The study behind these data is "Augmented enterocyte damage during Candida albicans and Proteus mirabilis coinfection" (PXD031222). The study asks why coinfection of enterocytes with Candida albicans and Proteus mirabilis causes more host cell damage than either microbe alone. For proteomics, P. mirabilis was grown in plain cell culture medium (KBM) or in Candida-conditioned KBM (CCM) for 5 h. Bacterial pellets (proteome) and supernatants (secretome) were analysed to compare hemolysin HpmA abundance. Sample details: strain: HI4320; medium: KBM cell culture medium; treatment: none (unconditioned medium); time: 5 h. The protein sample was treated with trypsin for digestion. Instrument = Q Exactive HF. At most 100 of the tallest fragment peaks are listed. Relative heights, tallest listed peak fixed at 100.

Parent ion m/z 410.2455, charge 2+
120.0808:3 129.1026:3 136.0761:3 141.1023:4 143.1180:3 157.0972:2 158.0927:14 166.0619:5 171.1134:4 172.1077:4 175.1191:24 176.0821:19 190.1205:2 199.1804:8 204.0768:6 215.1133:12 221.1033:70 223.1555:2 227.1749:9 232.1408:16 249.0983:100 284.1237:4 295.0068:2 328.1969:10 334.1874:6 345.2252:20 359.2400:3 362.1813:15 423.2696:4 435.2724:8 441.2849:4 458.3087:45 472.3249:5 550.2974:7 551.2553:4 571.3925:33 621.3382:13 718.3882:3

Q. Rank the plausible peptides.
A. (pyro)-QHLLGLR, near certain, 98%

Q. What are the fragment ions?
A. 175.1191 -> y1 | 345.2252 -> y3 | 458.3087 -> y4 | 571.3925 -> y5 | 249.0983 -> b2 | 362.1813 -> b3 | 158.0927 -> y1-17 | 328.1969 -> y3-17 | 441.2849 -> y4-17 | 221.1033 -> a2 | 334.1874 -> a3 | 143.1180 -> int LG-28 | 171.1134 -> int LG | 199.1804 -> int LL-28 | 227.1749 -> int LL

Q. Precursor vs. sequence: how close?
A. The theoretical value, m/z 410.2454, yields a relative error of +0.2 ppm.

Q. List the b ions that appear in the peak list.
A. b2 and b3.

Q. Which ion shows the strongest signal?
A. m/z 249.0983 represents b2, namely the first 2 residues (QH), charge 1+.

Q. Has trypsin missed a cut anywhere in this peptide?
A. No missed cleavages.